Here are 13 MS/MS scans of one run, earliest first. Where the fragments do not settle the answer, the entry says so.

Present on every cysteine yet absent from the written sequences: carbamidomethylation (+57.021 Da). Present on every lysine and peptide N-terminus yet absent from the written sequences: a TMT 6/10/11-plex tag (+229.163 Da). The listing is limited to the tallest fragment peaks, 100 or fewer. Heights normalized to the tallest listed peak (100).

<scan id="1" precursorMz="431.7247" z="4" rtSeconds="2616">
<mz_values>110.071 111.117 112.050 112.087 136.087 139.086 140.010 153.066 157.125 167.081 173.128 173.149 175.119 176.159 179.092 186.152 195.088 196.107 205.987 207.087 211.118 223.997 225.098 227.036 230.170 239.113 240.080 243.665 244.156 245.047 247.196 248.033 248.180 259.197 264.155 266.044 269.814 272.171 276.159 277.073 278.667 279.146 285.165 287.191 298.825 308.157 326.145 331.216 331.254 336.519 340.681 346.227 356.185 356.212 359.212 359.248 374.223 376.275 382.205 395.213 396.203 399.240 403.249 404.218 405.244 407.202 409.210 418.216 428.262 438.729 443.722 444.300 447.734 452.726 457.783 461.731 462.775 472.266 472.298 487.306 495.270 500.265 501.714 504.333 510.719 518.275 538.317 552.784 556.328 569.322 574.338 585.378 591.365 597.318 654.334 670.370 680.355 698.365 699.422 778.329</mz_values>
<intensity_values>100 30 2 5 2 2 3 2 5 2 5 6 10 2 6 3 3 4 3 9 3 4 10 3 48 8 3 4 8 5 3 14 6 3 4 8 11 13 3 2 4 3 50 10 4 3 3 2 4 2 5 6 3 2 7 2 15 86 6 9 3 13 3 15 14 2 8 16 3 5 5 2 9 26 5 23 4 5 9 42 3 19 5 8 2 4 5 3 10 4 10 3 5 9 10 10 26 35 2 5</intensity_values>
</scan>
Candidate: GSGS[Phospho]PTHSLSQK
Certainty: 0.95
Molecular formula: C64[13C]8H121N18[15N]2O26P
Matched intensity: 51%
Organism: Homo sapiens
Observed mass: 1722.870 Da
Order taken from the database: G3-S8
Fragment annotation: {"imm H": 110.071, "internal-HS-18": 207.087, "internal-TH-28": 211.118, "internal-HS": 225.098, "cleaved tag": 230.170, "internal-TH": 239.113, "y2-17(2+)": 244.156, "a1": 259.197, "b1": 287.191, "internal-THS": 326.145, "a2": 346.227, "b2-18": 356.212, "y1-17": 359.248, "b2": 374.223, "y1": 376.275, "a3": 403.249, "b7-98(2+)": 418.216, "b8-98(2+)": 461.731, "y2-17": 487.306, "b4-98": 500.265, "b8-18(2+)": 501.714, "y2": 504.333, "b8(2+)": 510.719, "b9-98(2+)": 518.275, "y3-17": 574.338, "y3": 591.365, "b5-98": 597.318, "b6-98": 698.365, "b6-18": 778.329}

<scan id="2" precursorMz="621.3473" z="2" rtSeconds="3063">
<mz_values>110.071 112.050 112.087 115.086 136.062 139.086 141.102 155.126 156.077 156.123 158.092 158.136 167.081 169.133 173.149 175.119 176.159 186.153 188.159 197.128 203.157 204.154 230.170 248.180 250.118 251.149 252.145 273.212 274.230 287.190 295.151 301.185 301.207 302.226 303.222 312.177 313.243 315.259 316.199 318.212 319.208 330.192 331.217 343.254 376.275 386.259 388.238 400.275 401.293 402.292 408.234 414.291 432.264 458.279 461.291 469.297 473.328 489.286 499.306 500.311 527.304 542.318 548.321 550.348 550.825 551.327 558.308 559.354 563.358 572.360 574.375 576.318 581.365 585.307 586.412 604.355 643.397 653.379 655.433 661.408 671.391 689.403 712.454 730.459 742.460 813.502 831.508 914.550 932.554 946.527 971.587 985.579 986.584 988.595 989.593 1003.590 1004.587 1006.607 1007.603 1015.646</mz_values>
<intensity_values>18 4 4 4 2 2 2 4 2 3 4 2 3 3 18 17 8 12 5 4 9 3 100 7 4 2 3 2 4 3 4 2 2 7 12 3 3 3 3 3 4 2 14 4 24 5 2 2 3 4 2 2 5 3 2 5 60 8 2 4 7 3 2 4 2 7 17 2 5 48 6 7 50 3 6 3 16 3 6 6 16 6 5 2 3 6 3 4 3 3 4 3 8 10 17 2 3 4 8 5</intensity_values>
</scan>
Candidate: TTGS[Phospho]LPK
Certainty: 0.99
Molecular formula: C46[13C]8H95N10[15N]2O18P
Matched intensity: 42%
Organism: Homo sapiens
Observed mass: 1240.680 Da
Order taken from the database: none
Fragment annotation: {"cleaved tag": 230.170, "a1": 303.222, "b1": 331.217, "y1": 376.275, "b2": 432.264, "a3": 461.291, "y2": 473.328, "b3": 489.286, "b4-98": 558.308, "precursor-98(2+)": 572.360, "y3": 586.412, "y4-98": 655.433, "b5-98": 671.391, "y5-98": 712.454, "y6-98": 813.502}

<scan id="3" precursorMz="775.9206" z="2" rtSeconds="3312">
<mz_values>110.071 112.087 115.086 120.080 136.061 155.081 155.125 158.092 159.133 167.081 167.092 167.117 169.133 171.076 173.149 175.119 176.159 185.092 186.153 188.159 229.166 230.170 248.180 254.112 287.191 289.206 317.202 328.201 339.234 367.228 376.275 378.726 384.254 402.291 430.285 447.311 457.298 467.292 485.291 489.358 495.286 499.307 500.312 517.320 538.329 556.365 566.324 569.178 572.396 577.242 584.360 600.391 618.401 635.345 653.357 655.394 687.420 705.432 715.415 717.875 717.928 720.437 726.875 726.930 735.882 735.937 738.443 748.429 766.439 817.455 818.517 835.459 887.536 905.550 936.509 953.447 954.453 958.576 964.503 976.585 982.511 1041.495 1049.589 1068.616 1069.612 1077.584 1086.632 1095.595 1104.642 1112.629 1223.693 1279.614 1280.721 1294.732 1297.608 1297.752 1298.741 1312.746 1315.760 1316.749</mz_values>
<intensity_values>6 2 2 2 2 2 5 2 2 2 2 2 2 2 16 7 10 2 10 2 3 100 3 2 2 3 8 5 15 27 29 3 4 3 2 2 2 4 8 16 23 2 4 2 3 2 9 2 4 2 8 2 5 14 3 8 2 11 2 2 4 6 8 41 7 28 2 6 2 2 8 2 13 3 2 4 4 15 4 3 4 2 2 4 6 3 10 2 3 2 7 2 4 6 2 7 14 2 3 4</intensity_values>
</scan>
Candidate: HQAS[Phospho]ISELK
Certainty: 0.90
Other candidates: HQASIS[Phospho]ELK [0.10]
Same sequence; the site is what is uncertain.
Molecular formula: C59[13C]8H114N15[15N]2O22P
Matched intensity: 54%
Organism: Homo sapiens
Observed mass: 1549.827 Da
Order taken from the database: none
Fragment annotation under the best match: {"imm H": 110.071, "cleaved tag": 230.170, "a1": 339.234, "b1": 367.228, "y1": 376.275, "a2": 467.292, "y2": 489.358, "b2": 495.286, "a3": 538.329, "b3": 566.324, "y3-18": 600.391, "y3": 618.401, "b4-98": 635.345, "y4-18": 687.420, "y4": 705.432, "precursor-98(2+)": 726.930, "b5-98": 748.429, "y5": 818.517, "b6-98": 835.459, "y6-98": 887.536, "y7-98": 958.576, "b7-98": 964.503, "b8-98": 1077.584, "y8-98": 1086.632}

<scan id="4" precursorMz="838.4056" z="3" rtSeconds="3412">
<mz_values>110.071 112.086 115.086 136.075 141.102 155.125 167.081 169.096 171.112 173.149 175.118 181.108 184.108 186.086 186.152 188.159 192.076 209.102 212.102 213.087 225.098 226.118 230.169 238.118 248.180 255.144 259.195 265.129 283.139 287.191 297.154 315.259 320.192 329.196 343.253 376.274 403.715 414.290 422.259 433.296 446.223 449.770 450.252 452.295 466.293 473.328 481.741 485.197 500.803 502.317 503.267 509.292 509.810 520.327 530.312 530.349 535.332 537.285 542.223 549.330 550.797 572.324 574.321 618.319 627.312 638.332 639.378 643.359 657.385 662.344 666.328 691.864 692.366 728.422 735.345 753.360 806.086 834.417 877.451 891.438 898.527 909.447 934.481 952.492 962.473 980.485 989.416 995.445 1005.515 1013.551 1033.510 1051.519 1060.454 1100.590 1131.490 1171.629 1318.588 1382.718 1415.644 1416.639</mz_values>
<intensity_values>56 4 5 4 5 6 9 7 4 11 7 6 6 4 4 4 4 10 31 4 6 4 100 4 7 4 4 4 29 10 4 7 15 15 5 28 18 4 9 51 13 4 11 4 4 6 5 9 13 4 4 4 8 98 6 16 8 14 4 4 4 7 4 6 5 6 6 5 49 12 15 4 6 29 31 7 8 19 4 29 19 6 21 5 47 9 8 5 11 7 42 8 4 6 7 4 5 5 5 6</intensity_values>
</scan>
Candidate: GYSES[Phospho]VGAAPNASDGLAHSGK
Certainty: 0.99
Molecular formula: C98[13C]8H168N27[15N]2O39P
Matched intensity: 72%
Organism: Homo sapiens
Observed mass: 2512.195 Da
Order taken from the database: S5-G7, P10-N11, G15-L16
Fragment annotation: {"imm H": 110.071, "imm Y": 136.075, "internal-AP-28": 141.102, "internal-AP": 169.096, "internal-GL": 171.112, "internal-AH-28": 181.108, "internal-PN-28": 184.108, "internal-NA": 186.086, "internal-AH": 209.102, "internal-PN": 212.102, "internal-HS": 225.098, "cleaved tag": 230.169, "a1": 259.195, "internal-APN": 283.139, "b1": 287.191, "internal-GAAP": 297.154, "y4-18(2+)": 320.192, "y4(2+)": 329.196, "y1": 376.274, "a2": 422.259, "y2": 433.296, "y7(2+)": 449.770, "b2": 450.252, "internal-PNASD": 485.197, "y3-18": 502.317, "a3": 509.292, "y3": 520.327, "b3": 537.285, "internal-PNASDG": 542.223, "y9(2+)": 550.797, "a4": 638.332, "y4-18": 639.378, "y4": 657.385, "b4": 666.328, "y12(2+)": 691.864, "y5": 728.422, "b5-98": 735.345, "b6-98": 834.417, "b7-98": 891.438, "y7": 898.527, "b8-98": 962.473, "b7": 989.416, "y8": 1013.551, "b9-98": 1033.510, "b8": 1060.454, "y9": 1100.590, "b9": 1131.490, "y10": 1171.629, "y12": 1382.718}

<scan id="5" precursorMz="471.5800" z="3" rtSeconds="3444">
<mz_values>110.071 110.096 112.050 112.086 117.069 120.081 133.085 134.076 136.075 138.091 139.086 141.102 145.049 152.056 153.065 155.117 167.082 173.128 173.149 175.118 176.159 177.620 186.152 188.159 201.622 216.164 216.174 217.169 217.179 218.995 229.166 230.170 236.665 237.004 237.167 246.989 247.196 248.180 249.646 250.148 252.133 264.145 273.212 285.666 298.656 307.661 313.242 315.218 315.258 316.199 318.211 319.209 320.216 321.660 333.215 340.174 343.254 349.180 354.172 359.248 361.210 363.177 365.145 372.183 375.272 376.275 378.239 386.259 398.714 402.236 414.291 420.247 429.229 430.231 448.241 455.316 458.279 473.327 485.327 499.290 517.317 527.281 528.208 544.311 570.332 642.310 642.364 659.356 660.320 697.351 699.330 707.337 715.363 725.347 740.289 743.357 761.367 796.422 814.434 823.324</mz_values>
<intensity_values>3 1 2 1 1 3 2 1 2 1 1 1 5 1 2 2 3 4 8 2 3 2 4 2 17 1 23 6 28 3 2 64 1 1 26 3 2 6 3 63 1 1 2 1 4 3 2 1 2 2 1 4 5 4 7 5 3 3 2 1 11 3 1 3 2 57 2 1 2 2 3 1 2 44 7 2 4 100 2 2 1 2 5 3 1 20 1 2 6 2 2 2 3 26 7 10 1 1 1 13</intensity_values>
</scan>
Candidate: MS[Phospho]PDTVPK
Certainty: 0.99
Molecular formula: C53[13C]8H104N11[15N]2O20PS
Matched intensity: 51%
Organism: Homo sapiens
Observed mass: 1411.718 Da
Order taken from the database: P3-D4, T5-V6
Fragment annotation: {"cleaved tag": 230.170, "y2(2+)": 237.167, "a1": 333.215, "y1-17": 359.248, "b1": 361.210, "y1": 376.275, "b2-98": 430.231, "y2-18": 455.316, "y2": 473.327, "b3-98": 527.281, "b2": 528.208, "b4-98": 642.310, "b4": 740.289, "b5-98": 743.357, "b5-18": 823.324}

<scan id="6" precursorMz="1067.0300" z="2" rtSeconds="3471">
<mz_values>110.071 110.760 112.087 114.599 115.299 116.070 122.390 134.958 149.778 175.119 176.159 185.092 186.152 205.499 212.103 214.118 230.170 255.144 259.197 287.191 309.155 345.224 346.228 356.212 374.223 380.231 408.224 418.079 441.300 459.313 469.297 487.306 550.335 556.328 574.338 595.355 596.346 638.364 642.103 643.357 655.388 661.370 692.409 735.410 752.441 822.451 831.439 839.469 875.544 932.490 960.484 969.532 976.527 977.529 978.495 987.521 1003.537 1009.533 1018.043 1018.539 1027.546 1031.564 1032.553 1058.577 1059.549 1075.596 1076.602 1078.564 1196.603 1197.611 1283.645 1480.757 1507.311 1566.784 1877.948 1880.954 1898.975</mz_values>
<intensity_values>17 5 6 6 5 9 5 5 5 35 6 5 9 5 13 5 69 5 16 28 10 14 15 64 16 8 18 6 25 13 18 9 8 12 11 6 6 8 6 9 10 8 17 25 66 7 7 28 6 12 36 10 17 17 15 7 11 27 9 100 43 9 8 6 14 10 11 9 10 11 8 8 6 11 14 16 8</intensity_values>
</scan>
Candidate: GSISSTS[Phospho]EVHSPPNVGLR
Certainty: 0.45
Other candidates: GSISST[Phospho]SEVHSPPNVGLR [0.45]; GSISS[Phospho]TSEVHSPPNVGLR [0.10]
Same sequence; the site is what is uncertain.
Organism: Homo sapiens
Observed mass: 2132.045 Da
Fragment annotation under the best match: {"imm H": 110.071, "imm R-17": 112.087, "y1": 175.119, "internal-SP": 185.092, "internal-PN": 212.103, "internal-NV": 214.118, "cleaved tag": 230.170, "a1": 259.197, "b1": 287.191, "internal-PPN": 309.155, "y3": 345.224, "a2": 346.228, "b2-18": 356.212, "b2": 374.223, "internal-PPNV": 408.224, "a3": 459.313, "b3-18": 469.297, "b3": 487.306, "b4-18": 556.328, "b4": 574.338, "y6-17": 638.364, "b5-18": 643.357, "y6": 655.388, "b5": 661.370, "y7-17": 735.410, "y7": 752.441, "y8-17": 822.451, "b7-98": 831.439, "y8": 839.469, "b8-98": 960.484, "y9": 976.527, "y9 M+1": 977.529, "precursor-98(2+)": 1018.043, "y10-17": 1058.577, "b9-98": 1059.549, "y10": 1075.596, "y10 M+1": 1076.602, "b10-98": 1196.603, "b10-98 M+1": 1197.611, "b11-98": 1283.645}

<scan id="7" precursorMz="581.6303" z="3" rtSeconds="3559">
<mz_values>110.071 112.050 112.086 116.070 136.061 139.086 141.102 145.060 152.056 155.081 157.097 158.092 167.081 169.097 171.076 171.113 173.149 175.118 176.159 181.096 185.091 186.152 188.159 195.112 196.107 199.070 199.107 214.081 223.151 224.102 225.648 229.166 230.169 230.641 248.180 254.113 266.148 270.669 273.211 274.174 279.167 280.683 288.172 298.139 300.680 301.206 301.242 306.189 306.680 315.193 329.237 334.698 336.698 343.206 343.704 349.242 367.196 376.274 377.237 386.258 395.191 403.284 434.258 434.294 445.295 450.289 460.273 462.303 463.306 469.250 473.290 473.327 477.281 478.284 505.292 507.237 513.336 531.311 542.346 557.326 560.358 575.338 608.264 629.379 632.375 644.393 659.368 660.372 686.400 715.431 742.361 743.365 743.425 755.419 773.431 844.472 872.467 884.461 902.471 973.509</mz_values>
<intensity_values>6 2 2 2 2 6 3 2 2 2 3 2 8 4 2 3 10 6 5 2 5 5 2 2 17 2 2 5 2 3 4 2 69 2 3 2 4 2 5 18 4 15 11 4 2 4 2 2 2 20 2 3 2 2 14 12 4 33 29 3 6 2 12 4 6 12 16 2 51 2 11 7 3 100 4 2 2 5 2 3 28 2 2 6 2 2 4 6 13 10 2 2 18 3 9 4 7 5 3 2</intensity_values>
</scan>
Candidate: FTPPAESGS[Phospho]PSK
Certainty: 0.99
Molecular formula: C69[13C]8H122N15[15N]2O26P
Matched intensity: 69%
Organism: Homo sapiens
Observed mass: 1741.869 Da
Order taken from the database: P4-A5, S7-S9
Fragment annotation: {"internal-PA-28": 141.102, "internal-SG": 145.060, "internal-PS-28": 157.097, "internal-PS-18": 167.081, "internal-PA": 169.097, "internal-TP-28": 171.113, "internal-TP-18": 181.096, "internal-PS": 185.091, "internal-PP": 195.112, "internal-TP": 199.107, "y2-18(2+)": 223.151, "cleaved tag": 230.169, "internal-PPA": 266.148, "y3(2+)": 280.683, "internal-PAE": 298.139, "y4-98(2+)": 315.193, "y5-98(2+)": 343.704, "a1": 349.242, "internal-TPPA": 367.196, "y1": 376.274, "b1": 377.237, "internal-PPAE": 395.191, "y2-18": 445.295, "a2": 450.289, "b2-18": 460.273, "y2": 463.306, "b2": 478.284, "y3-18": 542.346, "b3-18": 557.326, "y3": 560.358, "b3": 575.338, "y4-98": 629.379, "y5-98": 686.400, "a5": 715.431, "b5": 743.425, "y6-98": 773.431, "a6": 844.472, "b6": 872.467, "y7-98": 902.471, "y8-98": 973.509}

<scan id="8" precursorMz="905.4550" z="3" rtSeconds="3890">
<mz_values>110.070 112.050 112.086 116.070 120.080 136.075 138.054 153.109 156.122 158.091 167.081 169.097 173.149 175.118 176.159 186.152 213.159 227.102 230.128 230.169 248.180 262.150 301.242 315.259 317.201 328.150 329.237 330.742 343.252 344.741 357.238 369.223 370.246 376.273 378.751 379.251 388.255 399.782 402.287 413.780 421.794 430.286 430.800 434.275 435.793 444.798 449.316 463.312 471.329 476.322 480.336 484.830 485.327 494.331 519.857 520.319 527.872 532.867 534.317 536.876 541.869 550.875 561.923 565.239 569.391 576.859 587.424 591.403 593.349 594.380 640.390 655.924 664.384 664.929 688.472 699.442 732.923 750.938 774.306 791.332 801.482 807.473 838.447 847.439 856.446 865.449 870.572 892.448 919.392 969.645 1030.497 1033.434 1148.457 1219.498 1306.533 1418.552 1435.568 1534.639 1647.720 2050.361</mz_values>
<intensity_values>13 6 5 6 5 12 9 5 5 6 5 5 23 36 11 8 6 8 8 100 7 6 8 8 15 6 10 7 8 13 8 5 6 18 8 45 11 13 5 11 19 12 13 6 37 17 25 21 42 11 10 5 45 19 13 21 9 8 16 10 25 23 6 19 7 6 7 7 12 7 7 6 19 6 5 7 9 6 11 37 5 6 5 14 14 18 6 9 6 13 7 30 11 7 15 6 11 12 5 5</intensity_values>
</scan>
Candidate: KTS[Phospho]LVIVESADNQPETCER
Certainty: 0.99
Molecular formula: C105[13C]8H191N28[15N]2O42PS
Matched intensity: 44%
Organism: Homo sapiens
Observed mass: 2713.343 Da
Order taken from the database: S3-V5, P14-E15, T16-E18
Fragment annotation: {"imm R-17": 112.086, "y1-17": 158.091, "y1": 175.118, "cleaved tag": 230.169, "internal-PET": 328.150, "b2(2+)": 344.741, "b3-98(2+)": 379.251, "b4-98(2+)": 435.793, "b5-98(2+)": 485.327, "b5(2+)": 534.317, "b6-98(2+)": 541.869, "y4": 565.239, "b1": 587.424, "b7-98(2+)": 591.403, "b7(2+)": 640.390, "b8-98(2+)": 655.924, "b2": 688.472, "b9-98(2+)": 699.442, "y6-17": 774.306, "y6": 791.332, "b3-17": 838.447, "b4-98": 870.572, "y7": 919.392, "b5-98": 969.645, "y8": 1033.434, "y9": 1148.457, "y10": 1219.498, "y11": 1306.533, "y12-17": 1418.552, "y12": 1435.568, "y13": 1534.639, "y14": 1647.720}

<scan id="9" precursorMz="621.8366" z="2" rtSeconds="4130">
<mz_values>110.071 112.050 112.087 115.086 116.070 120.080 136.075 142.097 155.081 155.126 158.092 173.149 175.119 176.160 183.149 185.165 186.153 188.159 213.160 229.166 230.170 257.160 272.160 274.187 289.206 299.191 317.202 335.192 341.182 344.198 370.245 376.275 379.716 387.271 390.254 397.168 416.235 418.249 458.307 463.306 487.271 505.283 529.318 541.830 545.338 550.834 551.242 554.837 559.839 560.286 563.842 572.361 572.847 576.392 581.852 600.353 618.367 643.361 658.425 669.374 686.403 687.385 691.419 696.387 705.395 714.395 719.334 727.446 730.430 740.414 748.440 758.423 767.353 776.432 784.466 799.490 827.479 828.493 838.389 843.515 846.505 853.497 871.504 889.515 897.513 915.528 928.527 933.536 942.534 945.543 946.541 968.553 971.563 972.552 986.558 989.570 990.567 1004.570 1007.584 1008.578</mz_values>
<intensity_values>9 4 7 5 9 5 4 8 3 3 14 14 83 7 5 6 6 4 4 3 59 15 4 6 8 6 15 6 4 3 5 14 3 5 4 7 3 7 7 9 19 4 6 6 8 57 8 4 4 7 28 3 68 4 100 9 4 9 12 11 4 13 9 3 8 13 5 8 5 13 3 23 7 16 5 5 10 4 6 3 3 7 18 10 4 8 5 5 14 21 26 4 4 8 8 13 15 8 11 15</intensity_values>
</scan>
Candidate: STS[Phospho]LSALVR
Certainty: 0.95
Molecular formula: C47[13C]4H93N13[15N]O19P
Matched intensity: 38%
Organism: Homo sapiens
Observed mass: 1241.659 Da
Order taken from the database: none
Fragment annotation: {"imm R-17": 112.087, "y1-17": 158.092, "y1": 175.119, "cleaved tag": 230.170, "y2-17": 257.160, "internal-LSA": 272.160, "y2": 274.187, "a1": 289.206, "b1": 317.202, "y3-17": 370.245, "y3": 387.271, "a2": 390.254, "b2": 418.249, "y4": 458.307, "b3-98": 487.271, "y5": 545.338, "precursor-98(2+)": 572.847, "b4-98": 600.353, "y6": 658.425, "b5-98": 687.385, "y7-98": 727.446, "b6-98": 758.423, "b5-18": 767.353, "y8-98": 828.493, "b6-18": 838.389, "b7-98": 871.504}

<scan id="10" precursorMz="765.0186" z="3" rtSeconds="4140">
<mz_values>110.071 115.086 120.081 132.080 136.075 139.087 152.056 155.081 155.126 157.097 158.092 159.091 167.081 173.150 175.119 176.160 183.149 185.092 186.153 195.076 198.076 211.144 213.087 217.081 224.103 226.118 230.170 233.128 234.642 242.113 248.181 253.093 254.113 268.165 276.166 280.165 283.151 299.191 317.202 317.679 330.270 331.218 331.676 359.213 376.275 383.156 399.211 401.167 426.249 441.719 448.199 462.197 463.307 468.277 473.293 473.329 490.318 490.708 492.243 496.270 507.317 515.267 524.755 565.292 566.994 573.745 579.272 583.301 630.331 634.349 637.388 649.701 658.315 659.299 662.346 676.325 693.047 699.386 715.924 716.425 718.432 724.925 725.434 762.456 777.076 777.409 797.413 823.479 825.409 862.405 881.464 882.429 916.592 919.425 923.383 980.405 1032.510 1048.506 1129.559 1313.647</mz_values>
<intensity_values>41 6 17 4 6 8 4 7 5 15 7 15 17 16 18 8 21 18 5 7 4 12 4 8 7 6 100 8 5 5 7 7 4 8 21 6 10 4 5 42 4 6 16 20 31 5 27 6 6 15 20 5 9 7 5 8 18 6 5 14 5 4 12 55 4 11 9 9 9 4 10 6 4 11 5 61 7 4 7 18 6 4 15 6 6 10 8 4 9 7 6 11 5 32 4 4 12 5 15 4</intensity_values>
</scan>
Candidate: EHS[Phospho]PYGPSPLGWPSSETR
Certainty: 0.99
Molecular formula: C96[13C]4H147N25[15N]O34P
Matched intensity: 45%
Organism: Homo sapiens
Observed mass: 2292.034 Da
Order taken from the database: S3-Y5, P7-S8, S15-E16
Fragment annotation: {"imm H": 110.071, "imm Y": 136.075, "y1-17": 158.092, "imm W": 159.091, "y1": 175.119, "internal-GPS-18": 224.103, "cleaved tag": 230.170, "internal-GPS": 242.113, "internal-PLG": 268.165, "y2": 276.166, "b3-98(2+)": 283.151, "a1": 331.218, "b4-98(2+)": 331.676, "b1": 359.213, "internal-PSSE": 401.167, "b6-98(2+)": 441.719, "b5(2+)": 462.197, "a2": 468.277, "b6(2+)": 490.708, "y4": 492.243, "b2": 496.270, "b8-18(2+)": 573.745, "y5": 579.272, "y6-18": 658.315, "y6-17": 659.299, "b4-98": 662.346, "y6": 676.325, "b5-98": 825.409, "y7": 862.405, "b6-98": 882.429, "y8": 919.425, "b5": 923.383, "b6": 980.405, "y9": 1032.510, "y10": 1129.559, "y12": 1313.647}

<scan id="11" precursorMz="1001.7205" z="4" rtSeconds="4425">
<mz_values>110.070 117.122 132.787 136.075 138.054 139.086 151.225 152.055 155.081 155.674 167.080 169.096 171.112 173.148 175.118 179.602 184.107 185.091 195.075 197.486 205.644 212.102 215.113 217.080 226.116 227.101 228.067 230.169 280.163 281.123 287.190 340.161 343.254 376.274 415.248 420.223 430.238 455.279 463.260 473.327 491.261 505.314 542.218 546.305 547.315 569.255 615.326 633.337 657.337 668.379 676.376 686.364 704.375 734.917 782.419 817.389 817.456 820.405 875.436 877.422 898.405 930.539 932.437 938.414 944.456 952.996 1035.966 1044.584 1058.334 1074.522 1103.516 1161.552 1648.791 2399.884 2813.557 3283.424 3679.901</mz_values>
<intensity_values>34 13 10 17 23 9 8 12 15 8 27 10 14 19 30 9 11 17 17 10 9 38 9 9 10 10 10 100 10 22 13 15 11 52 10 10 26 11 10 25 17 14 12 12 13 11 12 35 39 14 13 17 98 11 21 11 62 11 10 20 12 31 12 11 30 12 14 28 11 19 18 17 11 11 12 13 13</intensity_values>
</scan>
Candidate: GPASDYGPEPT[Phospho]PPGPAAPAGTDTTSQLSYENYEK
Certainty: 0.65
Other candidates: GPASDYGPEPTPPGPAAPAGTDTTS[Phospho]QLSYENYEK [0.05]; GPASDYGPEPTPPGPAAPAGT[Phospho]DTTSQLSYENYEK [0.05]; GPASDYGPEPTPPGPAAPAGTDT[Phospho]TSQLSYENYEK [0.05]
Same sequence; the site is what is uncertain.
Organism: Homo sapiens
Observed mass: 4002.853 Da
Fragment annotation under the best match: {"imm Y": 136.075, "cleaved tag": 230.169, "b1": 287.190, "y1": 376.274, "b3": 455.279, "y2": 505.314, "b5": 657.337, "y3": 668.379, "y4": 782.419, "b6": 820.405, "b7": 877.422, "y6": 1074.522, "b9": 1103.516, "y7": 1161.552}

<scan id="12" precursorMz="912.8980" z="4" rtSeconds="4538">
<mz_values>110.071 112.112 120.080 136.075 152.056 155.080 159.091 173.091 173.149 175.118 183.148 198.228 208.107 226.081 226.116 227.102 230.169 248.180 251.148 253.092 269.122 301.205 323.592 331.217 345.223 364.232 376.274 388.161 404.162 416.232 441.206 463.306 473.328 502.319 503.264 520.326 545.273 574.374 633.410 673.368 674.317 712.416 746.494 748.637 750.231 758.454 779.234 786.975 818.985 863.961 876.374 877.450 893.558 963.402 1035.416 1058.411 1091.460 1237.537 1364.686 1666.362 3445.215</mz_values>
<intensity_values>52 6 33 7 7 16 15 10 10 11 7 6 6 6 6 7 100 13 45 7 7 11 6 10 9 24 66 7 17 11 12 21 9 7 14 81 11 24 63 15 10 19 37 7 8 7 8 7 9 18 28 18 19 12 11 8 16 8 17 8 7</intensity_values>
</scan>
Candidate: ADEESDSQM[Oxidation]S[Phospho]PSHSSTDDHSNWFIIGSK
Certainty: 0.45
Other candidates: ADEESDSQM[Oxidation]SPS[Phospho]HSSTDDHSNWFIIGSK [0.10]; ADEESDSQM[Oxidation]SPSHS[Phospho]STDDHSNWFIIGSK [0.10]; ADEESDSQM[Oxidation]SPSHSSTDDHS[Phospho]NWFIIGSK [0.10]
Same sequence; the site is what is uncertain.
Observed mass: 3647.563 Da
Fragment annotation under the best match: {"imm H": 110.071, "imm F": 120.080, "imm W": 159.091, "cleaved tag": 230.169, "internal-DH": 253.092, "b1": 301.205, "y1": 376.274, "internal-SNW": 388.161, "b2": 416.232, "y2": 463.306, "y3-18": 502.319, "y3": 520.326, "b3": 545.273, "y4": 633.410, "b4": 674.317, "y5": 746.494, "b6": 876.374, "y6": 893.558, "b7": 963.402, "b8": 1091.460}

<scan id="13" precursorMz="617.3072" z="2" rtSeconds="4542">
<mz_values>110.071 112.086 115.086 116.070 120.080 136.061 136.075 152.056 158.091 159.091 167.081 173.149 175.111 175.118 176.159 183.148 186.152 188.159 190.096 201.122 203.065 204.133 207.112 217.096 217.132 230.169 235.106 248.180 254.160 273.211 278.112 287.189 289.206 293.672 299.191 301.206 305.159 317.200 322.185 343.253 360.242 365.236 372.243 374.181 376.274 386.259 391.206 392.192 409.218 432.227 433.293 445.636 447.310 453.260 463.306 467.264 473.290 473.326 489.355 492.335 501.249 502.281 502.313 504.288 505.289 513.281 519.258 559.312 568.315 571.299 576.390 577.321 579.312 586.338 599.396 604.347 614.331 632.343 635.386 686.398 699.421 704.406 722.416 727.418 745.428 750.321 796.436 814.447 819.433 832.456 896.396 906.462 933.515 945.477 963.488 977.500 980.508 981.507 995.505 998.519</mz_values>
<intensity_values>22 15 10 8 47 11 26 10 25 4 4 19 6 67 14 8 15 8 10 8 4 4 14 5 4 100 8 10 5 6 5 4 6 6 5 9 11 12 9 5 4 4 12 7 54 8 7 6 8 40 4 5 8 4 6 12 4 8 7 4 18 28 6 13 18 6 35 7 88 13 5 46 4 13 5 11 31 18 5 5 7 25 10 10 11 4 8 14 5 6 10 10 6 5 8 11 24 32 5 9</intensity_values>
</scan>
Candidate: SDSLLS[Phospho]FR
Certainty: 0.95
Other candidates: SDS[Phospho]LLSFR [0.05]
Same sequence; the site is what is uncertain.
Molecular formula: C48[13C]4H86N12[15N]O19P
Matched intensity: 45%
Organism: Homo sapiens
Observed mass: 1232.600 Da
Order taken from the database: none
Fragment annotation under the best match: {"imm R-17": 112.086, "imm F": 120.080, "y1-17": 158.091, "y1": 175.118, "cleaved tag": 230.169, "a1": 289.206, "y2-17": 305.159, "b1": 317.200, "y2": 322.185, "y3-98": 391.206, "b2": 432.227, "b3-18": 501.249, "y4-98": 504.288, "b3": 519.258, "precursor-98(2+)": 568.315, "a4": 604.347, "b4-18": 614.331, "b4": 632.343, "y6-98": 704.406, "b5-18": 727.418, "b5": 745.428, "b6-98": 814.447, "y7-98": 819.433}

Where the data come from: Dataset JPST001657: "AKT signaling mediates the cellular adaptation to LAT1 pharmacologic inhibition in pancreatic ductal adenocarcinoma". The material is from Homo sapiens. Enzyme: trypsin. The instrument in this experiment was Q Exactive.